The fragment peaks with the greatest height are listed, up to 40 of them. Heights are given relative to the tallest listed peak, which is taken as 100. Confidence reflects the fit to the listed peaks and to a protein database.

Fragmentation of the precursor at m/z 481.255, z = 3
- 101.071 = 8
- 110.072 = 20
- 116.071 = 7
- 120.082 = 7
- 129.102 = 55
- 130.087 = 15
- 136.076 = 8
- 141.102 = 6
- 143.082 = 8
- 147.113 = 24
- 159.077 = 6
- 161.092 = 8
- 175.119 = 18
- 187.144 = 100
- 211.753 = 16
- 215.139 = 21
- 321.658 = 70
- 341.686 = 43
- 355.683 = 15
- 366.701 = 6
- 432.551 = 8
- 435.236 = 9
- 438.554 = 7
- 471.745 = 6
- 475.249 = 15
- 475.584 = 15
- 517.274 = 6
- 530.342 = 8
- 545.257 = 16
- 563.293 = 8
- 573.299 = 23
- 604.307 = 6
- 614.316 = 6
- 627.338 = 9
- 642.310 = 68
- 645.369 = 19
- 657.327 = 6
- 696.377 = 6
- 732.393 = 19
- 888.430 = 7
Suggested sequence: STLRDHSN[Deamidated]NIRK, probability 95%
Mods: deamidation on N8; Formula: C58H100N22O21; Monoisotopic mass: 1440.7433 Da; Share of listed intensity explained: 36%; From protein: Transketolase, N-terminal (Sedoheptulose-7-phosphate:D-glyceraldehyde-3-phosphate glycolaldehydetransferase) (tkt1, Q185J6); Protein positions: 2-13; Species: Clostridioides difficile; Measured neutral mass: 1440.743 Da; Stretches of unproven order: S1-T2, L3-D5, N9-R11
Peak identities:
110.07	Imm-H
129.10	y1-H2O+
130.09	y1-NH3+
147.11	y1+
161.09	a2+
355.68	b6++
366.70	y6++
435.24	y7++
475.25	precursor-H2O+++
475.58	precursor-NH3+++
530.34	y4+
573.30	b5+
627.34	y10++
645.37	y5+
732.39	y6+

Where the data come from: Sample source (organism): Clostridioides difficile 630. Sample details: strain: 630; material: spores; extract: total spore proteins, urea 8 M. Peptides were generated by digestion with trypsin. Acquired on Q Exactive HF with HCD.